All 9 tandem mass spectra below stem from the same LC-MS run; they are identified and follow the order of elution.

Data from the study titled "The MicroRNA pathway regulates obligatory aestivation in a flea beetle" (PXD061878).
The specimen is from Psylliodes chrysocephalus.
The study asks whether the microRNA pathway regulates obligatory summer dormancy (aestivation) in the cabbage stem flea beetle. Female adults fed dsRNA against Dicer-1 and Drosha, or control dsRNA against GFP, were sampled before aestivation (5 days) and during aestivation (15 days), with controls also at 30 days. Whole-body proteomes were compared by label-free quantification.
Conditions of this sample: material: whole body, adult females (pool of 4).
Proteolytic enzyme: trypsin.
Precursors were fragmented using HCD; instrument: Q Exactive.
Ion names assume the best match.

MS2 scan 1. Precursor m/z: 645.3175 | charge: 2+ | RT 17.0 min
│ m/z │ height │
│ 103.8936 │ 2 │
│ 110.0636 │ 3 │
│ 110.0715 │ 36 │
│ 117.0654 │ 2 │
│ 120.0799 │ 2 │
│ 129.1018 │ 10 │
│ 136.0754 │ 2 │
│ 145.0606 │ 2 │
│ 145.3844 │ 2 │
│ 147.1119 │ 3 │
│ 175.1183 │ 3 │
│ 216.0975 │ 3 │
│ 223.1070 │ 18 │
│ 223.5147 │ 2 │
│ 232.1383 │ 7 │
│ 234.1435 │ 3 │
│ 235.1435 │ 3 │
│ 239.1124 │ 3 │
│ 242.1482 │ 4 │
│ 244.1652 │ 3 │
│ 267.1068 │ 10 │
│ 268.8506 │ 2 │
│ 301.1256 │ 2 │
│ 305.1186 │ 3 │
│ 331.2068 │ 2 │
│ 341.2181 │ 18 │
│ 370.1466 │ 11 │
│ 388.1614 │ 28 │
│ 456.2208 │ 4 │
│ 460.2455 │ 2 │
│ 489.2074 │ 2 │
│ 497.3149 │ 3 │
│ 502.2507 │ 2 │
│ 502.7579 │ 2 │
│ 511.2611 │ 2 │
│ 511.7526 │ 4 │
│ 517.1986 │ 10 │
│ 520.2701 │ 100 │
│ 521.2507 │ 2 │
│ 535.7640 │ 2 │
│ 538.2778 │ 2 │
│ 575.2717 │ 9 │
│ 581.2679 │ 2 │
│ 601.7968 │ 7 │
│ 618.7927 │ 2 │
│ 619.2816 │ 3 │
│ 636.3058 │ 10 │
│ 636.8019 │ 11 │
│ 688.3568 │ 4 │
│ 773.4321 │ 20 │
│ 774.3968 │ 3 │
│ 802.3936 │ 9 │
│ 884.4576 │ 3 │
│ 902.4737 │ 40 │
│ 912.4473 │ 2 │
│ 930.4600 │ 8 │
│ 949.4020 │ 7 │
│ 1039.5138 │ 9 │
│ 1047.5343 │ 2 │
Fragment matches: Imm-H at 110.0715, Imm-F at 120.0799, y1-H2O at 129.1018, Imm-Y at 136.0754, y1 at 147.1119, a2 at 223.1070, int. HE-CO at 239.1124, y2 at 244.1652, int. HE at 267.1068, int. YH at 301.1256, y3 at 341.2181, b3-H2O at 370.1466, b3 at 388.1614, a4 at 489.2074, y4 at 497.3149, y8-H2O^2 at 511.2611, y8-NH3^2 at 511.7526, b4 at 517.1986, y8^2 at 520.2701, y9^2 at 601.7968, parent-H2O^2 at 636.3058, parent-NH3^2 at 636.8019, y6 at 773.4321, y7-H2O at 884.4576, y7 at 902.4737, b7 at 949.4020, y8 at 1039.5138
Proposed peptide: SYHEEFRPPK (0.99)
Mods: none; Chemical formula: C59H84N16O17; Share of listed intensity explained: 79%; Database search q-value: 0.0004; From protein: Adenylate kinase (Ak2, A0A9P0CNT8); Taxon: Psylliodes chrysocephalus

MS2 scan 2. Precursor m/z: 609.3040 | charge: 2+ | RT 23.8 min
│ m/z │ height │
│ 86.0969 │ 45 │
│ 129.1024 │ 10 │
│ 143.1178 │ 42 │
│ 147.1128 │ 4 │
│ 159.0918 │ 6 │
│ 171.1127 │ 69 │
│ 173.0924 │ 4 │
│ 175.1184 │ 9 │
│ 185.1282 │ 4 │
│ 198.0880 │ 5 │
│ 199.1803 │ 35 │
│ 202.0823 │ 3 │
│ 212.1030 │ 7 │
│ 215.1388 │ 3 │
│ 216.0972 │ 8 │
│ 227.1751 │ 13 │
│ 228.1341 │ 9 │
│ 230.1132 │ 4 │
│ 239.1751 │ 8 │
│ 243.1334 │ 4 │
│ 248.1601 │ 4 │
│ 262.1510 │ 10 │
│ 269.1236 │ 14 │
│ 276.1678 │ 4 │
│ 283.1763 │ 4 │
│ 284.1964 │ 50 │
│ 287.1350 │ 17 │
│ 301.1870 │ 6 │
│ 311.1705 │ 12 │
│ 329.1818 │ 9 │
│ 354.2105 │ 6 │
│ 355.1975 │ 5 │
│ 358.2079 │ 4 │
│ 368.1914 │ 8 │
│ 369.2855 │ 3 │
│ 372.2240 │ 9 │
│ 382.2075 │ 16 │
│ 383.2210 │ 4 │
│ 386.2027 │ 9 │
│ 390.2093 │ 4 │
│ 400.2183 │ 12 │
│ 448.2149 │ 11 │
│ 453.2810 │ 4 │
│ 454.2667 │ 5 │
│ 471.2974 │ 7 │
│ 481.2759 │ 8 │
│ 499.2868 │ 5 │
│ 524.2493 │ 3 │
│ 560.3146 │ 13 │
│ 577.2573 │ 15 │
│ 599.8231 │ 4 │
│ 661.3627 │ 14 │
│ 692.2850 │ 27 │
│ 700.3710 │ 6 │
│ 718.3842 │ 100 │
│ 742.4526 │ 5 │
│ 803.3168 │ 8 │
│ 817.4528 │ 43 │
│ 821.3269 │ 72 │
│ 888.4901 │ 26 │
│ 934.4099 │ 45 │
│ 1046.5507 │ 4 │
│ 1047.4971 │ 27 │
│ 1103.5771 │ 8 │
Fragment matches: Imm-L/I at 86.0969, a2 at 143.1178, b2 at 171.1127, y1 at 175.1184, int. LI-CO at 199.1803, int. IE-CO at 215.1388, int. LI at 227.1751, int. IE at 243.1334, y2 at 262.1510, b3 at 284.1964, y4 at 448.2149, y9^2 at 524.2493, y5 at 577.2573, y6 at 692.2850, y7-H2O at 803.3168, y7 at 821.3269, y8 at 934.4099, y9 at 1047.4971
Proposed peptide: AVLIEDEGESR (0.99)
Mods: none; Chemical formula: C50H84N14O21; Share of listed intensity explained: 51%; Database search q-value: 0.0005; From protein: Acetyl-CoA carboxylase (PSYICH_LOCUS350, A0A9P0CJ11); Taxon: Psylliodes chrysocephalus

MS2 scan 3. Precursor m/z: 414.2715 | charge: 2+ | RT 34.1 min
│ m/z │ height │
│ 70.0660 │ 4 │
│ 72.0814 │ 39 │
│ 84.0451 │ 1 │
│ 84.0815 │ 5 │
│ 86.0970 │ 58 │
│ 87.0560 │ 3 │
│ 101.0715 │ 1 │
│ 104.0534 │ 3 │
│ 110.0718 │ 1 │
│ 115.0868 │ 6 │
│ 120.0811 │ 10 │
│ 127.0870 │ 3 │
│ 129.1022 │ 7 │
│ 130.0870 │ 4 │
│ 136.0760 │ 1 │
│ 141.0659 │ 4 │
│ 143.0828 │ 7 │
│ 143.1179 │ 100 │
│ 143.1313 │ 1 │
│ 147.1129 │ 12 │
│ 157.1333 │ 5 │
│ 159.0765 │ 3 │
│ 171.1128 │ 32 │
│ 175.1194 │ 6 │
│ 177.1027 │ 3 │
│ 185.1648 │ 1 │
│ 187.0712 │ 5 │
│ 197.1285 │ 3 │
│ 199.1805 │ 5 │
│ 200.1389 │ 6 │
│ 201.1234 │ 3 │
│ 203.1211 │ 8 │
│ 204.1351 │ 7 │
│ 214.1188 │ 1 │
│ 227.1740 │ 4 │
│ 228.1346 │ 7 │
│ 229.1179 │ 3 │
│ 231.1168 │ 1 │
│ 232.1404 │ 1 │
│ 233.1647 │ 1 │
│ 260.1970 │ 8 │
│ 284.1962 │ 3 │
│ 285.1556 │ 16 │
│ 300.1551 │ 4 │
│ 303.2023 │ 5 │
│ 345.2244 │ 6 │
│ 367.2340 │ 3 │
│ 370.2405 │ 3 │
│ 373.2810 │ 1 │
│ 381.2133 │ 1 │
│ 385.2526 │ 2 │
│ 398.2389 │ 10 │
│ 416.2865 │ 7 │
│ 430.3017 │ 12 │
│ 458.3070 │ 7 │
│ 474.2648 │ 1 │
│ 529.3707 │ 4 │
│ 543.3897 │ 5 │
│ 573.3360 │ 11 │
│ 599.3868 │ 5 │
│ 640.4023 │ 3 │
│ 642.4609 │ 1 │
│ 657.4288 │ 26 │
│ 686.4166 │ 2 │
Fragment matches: Imm-V at 72.0814, Imm-K-NH3 at 84.0815, Imm-L/I at 86.0970, Imm-N at 87.0560, y1-H2O at 129.1022, y1-NH3 at 130.0870, a2 at 143.1179, y1 at 147.1129, b2 at 171.1128, int. LI-CO at 199.1805, int. NL-CO at 200.1389, int. VN at 214.1188, int. LI at 227.1740, int. NL at 228.1346, y2 at 260.1970, int. LGL at 284.1962, b3 at 285.1556, y7-NH3^2 at 370.2405, y3 at 373.2810, b4-NH3 at 381.2133, b4 at 398.2389, y4 at 430.3017, y5 at 543.3897, y6-NH3 at 640.4023, y6 at 657.4288
Proposed peptide: AVNLGLIK (0.99)
Mods: none; Chemical formula: C38H70N10O10; Share of listed intensity explained: 70%; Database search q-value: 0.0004; From protein: NADP-dependent oxidoreductase domain-containing protein (PSYICH_LOCUS8963, A0A9P0GAC3); Taxon: Psylliodes chrysocephalus

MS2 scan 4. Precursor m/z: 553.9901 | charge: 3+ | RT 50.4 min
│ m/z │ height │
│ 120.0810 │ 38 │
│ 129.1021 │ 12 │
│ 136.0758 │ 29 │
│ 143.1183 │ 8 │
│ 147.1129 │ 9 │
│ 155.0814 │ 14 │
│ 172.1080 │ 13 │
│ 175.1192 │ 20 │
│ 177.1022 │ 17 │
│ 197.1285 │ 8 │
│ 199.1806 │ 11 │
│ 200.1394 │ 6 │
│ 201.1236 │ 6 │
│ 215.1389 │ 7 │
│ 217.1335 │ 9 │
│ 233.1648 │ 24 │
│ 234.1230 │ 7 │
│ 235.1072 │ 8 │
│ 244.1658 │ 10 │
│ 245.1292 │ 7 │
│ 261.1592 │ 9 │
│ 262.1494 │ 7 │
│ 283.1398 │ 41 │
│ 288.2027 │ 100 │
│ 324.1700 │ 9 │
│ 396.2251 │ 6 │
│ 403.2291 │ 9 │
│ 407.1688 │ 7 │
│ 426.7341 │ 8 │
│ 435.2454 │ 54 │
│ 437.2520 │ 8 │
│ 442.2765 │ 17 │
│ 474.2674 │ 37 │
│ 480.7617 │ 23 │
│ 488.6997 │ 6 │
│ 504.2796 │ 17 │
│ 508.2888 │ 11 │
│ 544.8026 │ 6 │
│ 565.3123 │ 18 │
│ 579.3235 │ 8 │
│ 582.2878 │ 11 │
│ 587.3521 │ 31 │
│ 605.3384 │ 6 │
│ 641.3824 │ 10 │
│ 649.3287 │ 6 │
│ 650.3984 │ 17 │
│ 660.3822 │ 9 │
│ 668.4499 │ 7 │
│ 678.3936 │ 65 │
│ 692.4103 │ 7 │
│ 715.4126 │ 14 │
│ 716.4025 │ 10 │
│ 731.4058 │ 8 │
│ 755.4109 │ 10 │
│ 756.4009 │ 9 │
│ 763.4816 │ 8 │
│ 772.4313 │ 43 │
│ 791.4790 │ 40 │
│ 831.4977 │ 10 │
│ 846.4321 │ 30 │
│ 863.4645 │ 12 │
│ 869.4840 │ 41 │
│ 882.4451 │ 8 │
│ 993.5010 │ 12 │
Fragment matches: int. PG at 155.0814, y1 at 175.1192, int. SL at 201.1236, int. PGQ at 283.1398, y2 at 288.2027, int. IPGQ at 396.2251, y3 at 403.2291, y8-NH3^2 at 426.7341, y8^2 at 435.2454, b4 at 437.2520, y4 at 474.2674, b5 at 508.2888, b6 at 565.3123, int. PGQIAD at 582.2878, y5 at 587.3521, a7 at 650.3984, b7-H2O at 660.3822, b7 at 678.3936, y6 at 715.4126, y7-NH3 at 755.4109, a8 at 763.4816, y7 at 772.4313, b8 at 791.4790, y8 at 869.4840
Proposed peptide: VSLHAGLIPGQIADLR (0.99)
Mods: none; Chemical formula: C74H126N22O21; Share of listed intensity explained: 57%; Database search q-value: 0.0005; From protein: Apolipophorin (PSYICH_LOCUS3168, A0A9P0CET2); Taxon: Psylliodes chrysocephalus

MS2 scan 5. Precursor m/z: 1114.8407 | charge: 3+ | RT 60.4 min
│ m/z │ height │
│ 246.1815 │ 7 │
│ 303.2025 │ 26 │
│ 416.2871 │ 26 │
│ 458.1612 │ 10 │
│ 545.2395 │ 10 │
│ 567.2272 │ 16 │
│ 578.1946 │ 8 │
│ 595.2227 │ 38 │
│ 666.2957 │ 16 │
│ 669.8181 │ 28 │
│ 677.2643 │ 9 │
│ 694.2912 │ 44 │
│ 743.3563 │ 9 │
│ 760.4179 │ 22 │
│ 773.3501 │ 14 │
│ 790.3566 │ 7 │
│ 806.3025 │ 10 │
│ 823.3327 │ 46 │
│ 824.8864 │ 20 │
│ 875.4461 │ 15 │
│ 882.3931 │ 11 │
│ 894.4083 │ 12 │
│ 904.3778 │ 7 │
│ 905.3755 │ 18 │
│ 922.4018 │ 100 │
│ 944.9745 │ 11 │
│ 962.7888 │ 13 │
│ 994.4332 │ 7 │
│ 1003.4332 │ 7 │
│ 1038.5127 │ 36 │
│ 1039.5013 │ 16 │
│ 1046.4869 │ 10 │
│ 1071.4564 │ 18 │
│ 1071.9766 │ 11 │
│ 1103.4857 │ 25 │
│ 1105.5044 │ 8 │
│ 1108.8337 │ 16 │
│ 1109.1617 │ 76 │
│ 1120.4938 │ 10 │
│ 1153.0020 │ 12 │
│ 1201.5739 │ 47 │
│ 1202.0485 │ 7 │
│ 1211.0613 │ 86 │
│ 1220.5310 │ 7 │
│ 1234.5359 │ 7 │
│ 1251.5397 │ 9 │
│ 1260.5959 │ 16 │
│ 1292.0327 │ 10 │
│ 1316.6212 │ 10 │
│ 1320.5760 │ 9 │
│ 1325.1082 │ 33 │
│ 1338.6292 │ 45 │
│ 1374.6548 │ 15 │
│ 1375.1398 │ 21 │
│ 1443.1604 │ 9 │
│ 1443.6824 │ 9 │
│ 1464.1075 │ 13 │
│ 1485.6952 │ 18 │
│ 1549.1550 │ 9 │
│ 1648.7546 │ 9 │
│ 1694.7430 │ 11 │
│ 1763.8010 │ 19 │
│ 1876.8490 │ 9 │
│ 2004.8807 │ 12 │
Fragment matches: y2 at 246.1815, y3 at 303.2025, y4 at 416.2871, b4 at 458.1612, int. PTMSQ at 545.2395, a5 at 567.2272, b5-NH3 at 578.1946, b5 at 595.2227, a6 at 666.2957, y11^2 at 669.8181, b6-NH3 at 677.2643, b6 at 694.2912, y12^2 at 743.3563, y7 at 760.4179, b14^2 at 790.3566, b7-NH3 at 806.3025, b7 at 823.3327, y13^2 at 824.8864, y8 at 875.4461, y14^2 at 882.3931, a8 at 894.4083, b8-H2O at 904.3778, b8-NH3 at 905.3755, b8 at 922.4018, b17-NH3^2 at 994.4332, y9 at 1038.5127, y17^2 at 1046.4869, b18^2 at 1071.4564, b10-NH3 at 1103.4857, parent-H2O^3 at 1108.8337, parent-NH3^3 at 1109.1617, b10 at 1120.4938, b19^2 at 1153.0020, y10 at 1201.5739, y20-H2O^2 at 1202.0485, y20^2 at 1211.0613, b20^2 at 1234.5359, b11 at 1251.5397, y21^2 at 1260.5959, b21^2 at 1292.0327, y22-NH3^2 at 1316.6212, b12-H2O at 1320.5760, y22^2 at 1325.1082, y11 at 1338.6292, y23^2 at 1374.6548, y24^2 at 1443.1604, b24^2 at 1464.1075, y12 at 1485.6952, b26^2 at 1549.1550, y13 at 1648.7546, b15 at 1694.7430, y14 at 1763.8010, y15 at 1876.8490, b17 at 2004.8807
Proposed peptide: NNNDHVEVPTMSQIDYFHYYDNTELGVK (0.99)
Mods: none; Chemical formula: C147H212N38O50S; Share of listed intensity explained: 91%; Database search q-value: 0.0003; From protein: Serpin domain-containing protein (PSYICH_LOCUS8965, A0A9P0GFL0); Taxon: Psylliodes chrysocephalus

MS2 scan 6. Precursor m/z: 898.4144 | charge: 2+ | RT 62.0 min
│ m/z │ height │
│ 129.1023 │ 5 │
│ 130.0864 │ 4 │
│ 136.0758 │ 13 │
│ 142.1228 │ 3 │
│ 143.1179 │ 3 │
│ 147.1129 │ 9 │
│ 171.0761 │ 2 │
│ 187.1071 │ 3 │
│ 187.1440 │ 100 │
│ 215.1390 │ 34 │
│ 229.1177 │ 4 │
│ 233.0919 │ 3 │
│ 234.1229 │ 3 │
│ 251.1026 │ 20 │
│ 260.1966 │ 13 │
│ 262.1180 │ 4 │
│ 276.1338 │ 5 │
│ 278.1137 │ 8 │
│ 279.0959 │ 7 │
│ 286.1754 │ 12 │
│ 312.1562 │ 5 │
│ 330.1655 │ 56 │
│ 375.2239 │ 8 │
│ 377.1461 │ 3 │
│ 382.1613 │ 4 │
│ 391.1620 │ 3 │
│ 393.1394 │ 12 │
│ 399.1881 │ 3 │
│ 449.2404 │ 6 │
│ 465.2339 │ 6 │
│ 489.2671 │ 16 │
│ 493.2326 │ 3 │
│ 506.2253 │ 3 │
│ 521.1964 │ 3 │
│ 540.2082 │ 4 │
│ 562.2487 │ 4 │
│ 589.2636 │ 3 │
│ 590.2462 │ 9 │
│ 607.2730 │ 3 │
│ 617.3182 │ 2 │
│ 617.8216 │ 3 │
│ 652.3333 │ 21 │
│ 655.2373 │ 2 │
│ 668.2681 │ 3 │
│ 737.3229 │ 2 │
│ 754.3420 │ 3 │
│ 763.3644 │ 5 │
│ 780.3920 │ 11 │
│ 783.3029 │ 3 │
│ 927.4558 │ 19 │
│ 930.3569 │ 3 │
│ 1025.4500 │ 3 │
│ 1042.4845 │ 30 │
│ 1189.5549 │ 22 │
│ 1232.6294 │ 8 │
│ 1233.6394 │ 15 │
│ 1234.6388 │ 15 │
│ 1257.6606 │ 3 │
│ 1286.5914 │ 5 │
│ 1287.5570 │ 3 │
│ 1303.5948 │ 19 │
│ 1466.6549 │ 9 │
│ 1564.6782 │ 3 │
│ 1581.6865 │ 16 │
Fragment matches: y1-H2O at 129.1023, y1-NH3 at 130.0864, Imm-Y at 136.0758, y1 at 147.1129, a2 at 187.1440, b2 at 215.1390, int. LD at 229.1177, int. NF-CO at 234.1229, int. DY-CO at 251.1026, y2 at 260.1966, int. NF at 262.1180, int. FQ at 276.1338, int. YN at 278.1137, int. DY at 279.0959, b3-H2O at 312.1562, b3 at 330.1655, y3 at 375.2239, int. NFD at 377.1461, int. DFQ at 391.1620, int. DYN at 393.1394, a4 at 465.2339, y4 at 489.2671, b4 at 493.2326, int. LDYN at 506.2253, int. QYND at 521.1964, int. DYNF at 540.2082, b5-H2O at 589.2636, b5-NH3 at 590.2462, b5 at 607.2730, y5 at 652.3333, b6 at 754.3420, y6-NH3 at 763.3644, y6 at 780.3920, y7 at 927.4558, y8-NH3 at 1025.4500, y8 at 1042.4845, y9 at 1189.5549, y10 at 1303.5948, y11 at 1466.6549, y12 at 1581.6865
Proposed peptide: TLDYNFDFQYNDIK (0.99)
Mods: none; Chemical formula: C83H114N18O27; Share of listed intensity explained: 82%; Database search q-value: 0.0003; From protein: Apolipophorin (PSYICH_LOCUS3168, A0A9P0CET2); Taxon: Psylliodes chrysocephalus

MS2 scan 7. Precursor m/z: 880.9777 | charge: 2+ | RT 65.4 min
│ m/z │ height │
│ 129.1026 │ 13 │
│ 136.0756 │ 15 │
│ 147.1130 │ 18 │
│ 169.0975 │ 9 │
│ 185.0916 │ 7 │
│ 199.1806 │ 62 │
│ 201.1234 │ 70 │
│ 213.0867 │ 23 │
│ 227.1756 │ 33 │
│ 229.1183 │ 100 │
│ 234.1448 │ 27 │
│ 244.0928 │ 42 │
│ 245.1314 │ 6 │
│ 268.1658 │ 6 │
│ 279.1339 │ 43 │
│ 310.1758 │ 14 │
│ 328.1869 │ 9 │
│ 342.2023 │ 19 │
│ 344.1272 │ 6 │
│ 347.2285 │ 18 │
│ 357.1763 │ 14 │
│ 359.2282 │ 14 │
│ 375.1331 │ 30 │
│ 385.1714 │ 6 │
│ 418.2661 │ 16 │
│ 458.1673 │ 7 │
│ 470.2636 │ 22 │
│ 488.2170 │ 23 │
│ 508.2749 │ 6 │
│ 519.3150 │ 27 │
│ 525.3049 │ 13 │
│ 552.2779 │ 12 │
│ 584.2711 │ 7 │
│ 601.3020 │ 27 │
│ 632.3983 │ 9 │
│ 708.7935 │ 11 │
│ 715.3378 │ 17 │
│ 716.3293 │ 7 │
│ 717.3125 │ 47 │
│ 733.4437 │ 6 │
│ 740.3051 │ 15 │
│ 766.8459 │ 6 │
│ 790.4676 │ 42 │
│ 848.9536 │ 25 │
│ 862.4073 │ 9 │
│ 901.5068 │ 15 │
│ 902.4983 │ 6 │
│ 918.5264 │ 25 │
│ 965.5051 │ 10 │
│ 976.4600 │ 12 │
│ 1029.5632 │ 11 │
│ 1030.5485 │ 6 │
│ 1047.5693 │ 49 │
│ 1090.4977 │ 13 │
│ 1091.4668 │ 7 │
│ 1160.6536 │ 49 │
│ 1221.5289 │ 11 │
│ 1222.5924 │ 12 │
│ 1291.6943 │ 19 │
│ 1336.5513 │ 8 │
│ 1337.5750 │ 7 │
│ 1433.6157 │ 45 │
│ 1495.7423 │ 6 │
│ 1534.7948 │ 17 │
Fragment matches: y1-H2O at 129.1026, y1 at 147.1130, a2 at 199.1806, int. LS at 201.1234, b2 at 227.1756, y2 at 234.1448, int. DQ at 244.0928, int. ML at 245.1314, b3 at 342.2023, y3 at 347.2285, int. IDQ at 357.1763, int. DQM at 375.1331, y4 at 418.2661, b4 at 470.2636, int. IDQM at 488.2170, y5 at 519.3150, b5-NH3 at 584.2711, b5 at 601.3020, y6 at 632.3983, y7 at 733.4437, y8 at 790.4676, y9-NH3 at 901.5068, y9 at 918.5264, y10-H2O at 1029.5632, y10-NH3 at 1030.5485, y10 at 1047.5693, y11 at 1160.6536, y12 at 1291.6943
Proposed peptide: LIDQMLEQGTITALSK (0.99)
Mods: none; Chemical formula: C76H133N19O26S; Share of listed intensity explained: 55%; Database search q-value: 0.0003; From protein: Phosphoenolpyruvate carboxykinase [GTP] (PSYICH_LOCUS2945, A0A9P0G9B7); Taxon: Psylliodes chrysocephalus
Another precursor seems to contribute: DLVPDMNNFYNQYK, charge 2, m/z 880.90; its peaks: b2 at 229.1183, y2 at 310.1758, b3 at 328.1869, y4 at 552.2779, y5 at 715.3378, y6 at 862.4073, y7 at 976.4600, y8 at 1090.4977, y9 at 1221.5289, y11 at 1433.6157

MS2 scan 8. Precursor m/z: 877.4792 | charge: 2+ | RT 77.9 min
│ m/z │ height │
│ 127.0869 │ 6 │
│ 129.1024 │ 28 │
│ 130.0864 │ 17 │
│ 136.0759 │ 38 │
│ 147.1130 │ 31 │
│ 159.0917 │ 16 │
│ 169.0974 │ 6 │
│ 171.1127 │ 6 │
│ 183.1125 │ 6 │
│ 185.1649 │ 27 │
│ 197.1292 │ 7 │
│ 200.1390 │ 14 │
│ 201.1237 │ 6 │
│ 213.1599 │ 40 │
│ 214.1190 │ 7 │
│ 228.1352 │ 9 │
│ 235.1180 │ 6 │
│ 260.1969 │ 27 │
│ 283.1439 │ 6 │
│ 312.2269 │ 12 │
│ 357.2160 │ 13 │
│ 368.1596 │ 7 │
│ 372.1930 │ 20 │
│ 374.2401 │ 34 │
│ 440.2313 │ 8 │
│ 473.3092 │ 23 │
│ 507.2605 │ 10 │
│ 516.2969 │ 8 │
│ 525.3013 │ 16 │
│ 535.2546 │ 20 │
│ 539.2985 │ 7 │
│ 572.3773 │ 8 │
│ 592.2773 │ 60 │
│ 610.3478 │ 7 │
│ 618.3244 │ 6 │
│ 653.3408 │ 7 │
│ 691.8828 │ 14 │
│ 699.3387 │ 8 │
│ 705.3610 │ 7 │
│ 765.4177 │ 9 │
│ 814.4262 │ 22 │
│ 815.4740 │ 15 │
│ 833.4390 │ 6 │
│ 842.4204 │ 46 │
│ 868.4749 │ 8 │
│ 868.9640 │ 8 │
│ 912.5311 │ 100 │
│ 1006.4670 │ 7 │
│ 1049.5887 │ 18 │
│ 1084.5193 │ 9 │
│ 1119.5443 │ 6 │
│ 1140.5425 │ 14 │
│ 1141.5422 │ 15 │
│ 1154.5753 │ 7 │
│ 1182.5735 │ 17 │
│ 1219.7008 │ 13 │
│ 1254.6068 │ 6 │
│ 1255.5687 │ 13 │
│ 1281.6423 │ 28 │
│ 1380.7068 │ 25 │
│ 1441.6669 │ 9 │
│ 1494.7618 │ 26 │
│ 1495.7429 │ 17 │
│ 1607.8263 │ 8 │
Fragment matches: y1-H2O at 129.1024, y1-NH3 at 130.0864, Imm-Y at 136.0759, y1 at 147.1130, Imm-W at 159.0917, int. GL at 171.1127, a2 at 197.1292, int. NL-CO at 200.1390, int. VN at 214.1190, int. NL at 228.1352, int. HP at 235.1180, y2 at 260.1969, y3-NH3 at 357.2160, int. FYG at 368.1596, b3 at 372.1930, y3 at 374.2401, int. PGWV at 440.2313, y4 at 473.3092, a4 at 507.2605, y9^2 at 525.3013, b4 at 535.2546, int. PGWVV at 539.2985, y5 at 572.3773, b5 at 592.2773, y11^2 at 610.3478, int. PGWVVN at 653.3408, y12^2 at 691.8828, b6 at 705.3610, y13^2 at 765.4177, a7 at 814.4262, y7 at 815.4740, b7 at 842.4204, parent-H2O^2 at 868.4749, parent-NH3^2 at 868.9640, y8 at 912.5311, y9 at 1049.5887, a10 at 1154.5753, b10 at 1182.5735, y11 at 1219.7008, b11 at 1281.6423, b12 at 1380.7068, b13 at 1494.7618, b14 at 1607.8263
Proposed peptide: (-17.03)-QIFYGLHPGWVVNLK (0.99)
Mods: cyclisation to pyroglutamate on the N-terminus; Chemical formula: C87H124N20O19; Share of listed intensity explained: 78%; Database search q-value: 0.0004; From protein: Large ribosomal subunit protein uL15m (PSYICH_LOCUS8606, A0A9P0D053); Taxon: Psylliodes chrysocephalus

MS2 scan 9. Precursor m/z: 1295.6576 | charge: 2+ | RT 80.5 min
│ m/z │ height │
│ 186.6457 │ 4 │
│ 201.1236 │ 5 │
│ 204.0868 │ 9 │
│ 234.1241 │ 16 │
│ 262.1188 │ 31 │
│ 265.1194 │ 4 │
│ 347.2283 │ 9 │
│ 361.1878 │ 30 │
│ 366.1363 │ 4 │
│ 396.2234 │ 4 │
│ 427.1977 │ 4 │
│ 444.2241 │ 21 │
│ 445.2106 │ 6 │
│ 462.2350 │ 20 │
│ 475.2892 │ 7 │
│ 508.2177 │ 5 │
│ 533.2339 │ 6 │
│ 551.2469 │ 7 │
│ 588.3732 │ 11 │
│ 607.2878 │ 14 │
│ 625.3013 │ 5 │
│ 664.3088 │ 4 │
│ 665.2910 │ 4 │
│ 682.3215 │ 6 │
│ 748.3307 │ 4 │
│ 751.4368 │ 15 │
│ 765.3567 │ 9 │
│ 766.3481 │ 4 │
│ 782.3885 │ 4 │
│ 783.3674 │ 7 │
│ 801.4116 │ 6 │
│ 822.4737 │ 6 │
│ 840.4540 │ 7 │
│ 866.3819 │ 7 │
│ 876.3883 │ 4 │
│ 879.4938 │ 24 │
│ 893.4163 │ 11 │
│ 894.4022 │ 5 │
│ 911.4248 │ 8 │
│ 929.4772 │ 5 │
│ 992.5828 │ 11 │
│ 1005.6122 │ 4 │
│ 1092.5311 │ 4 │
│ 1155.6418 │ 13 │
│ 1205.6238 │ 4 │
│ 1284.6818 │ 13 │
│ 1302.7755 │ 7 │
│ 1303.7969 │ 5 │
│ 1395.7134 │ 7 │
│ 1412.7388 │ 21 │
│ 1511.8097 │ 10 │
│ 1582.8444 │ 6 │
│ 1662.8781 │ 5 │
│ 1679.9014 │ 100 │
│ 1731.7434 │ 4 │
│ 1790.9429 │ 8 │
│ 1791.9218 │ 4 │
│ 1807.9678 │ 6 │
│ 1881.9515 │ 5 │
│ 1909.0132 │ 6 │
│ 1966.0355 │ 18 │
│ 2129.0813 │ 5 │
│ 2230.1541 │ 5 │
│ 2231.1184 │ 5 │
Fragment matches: int. VT at 201.1236, a2 at 234.1241, b2 at 262.1188, int. TY at 265.1194, y3 at 347.2283, b3 at 361.1878, int. QPAV at 396.2234, b4-H2O at 444.2241, b4-NH3 at 445.2106, b4 at 462.2350, y4 at 475.2892, y5 at 588.3732, b5-H2O at 607.2878, b5 at 625.3013, b6-H2O at 664.3088, b6-NH3 at 665.2910, b6 at 682.3215, y6 at 751.4368, b7-H2O at 765.3567, b7-NH3 at 766.3481, b7 at 783.3674, y7 at 822.4737, y15^2 at 840.4540, y8 at 879.4938, b8-H2O at 893.4163, b8-NH3 at 894.4022, b8 at 911.4248, y9 at 992.5828, y10 at 1155.6418, y11 at 1284.6818, y12-NH3 at 1395.7134, y12 at 1412.7388, y13 at 1511.8097, y14 at 1582.8444, y15-NH3 at 1662.8781, y15 at 1679.9014, y16-NH3 at 1790.9429, y16 at 1807.9678, y17 at 1909.0132, y18 at 1966.0355, y19 at 2129.0813, y20 at 2230.1541
Proposed peptide: NFVTYGTQPAVQEYLGAYLQSLK (0.99)
Mods: none; Chemical formula: C120H180N28O36; Share of listed intensity explained: 83%; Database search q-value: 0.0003; From protein: Enoyl-CoA delta isomerase 1, mitochondrial (PSYICH_LOCUS3937, A0A9P0CJ71); Taxon: Psylliodes chrysocephalus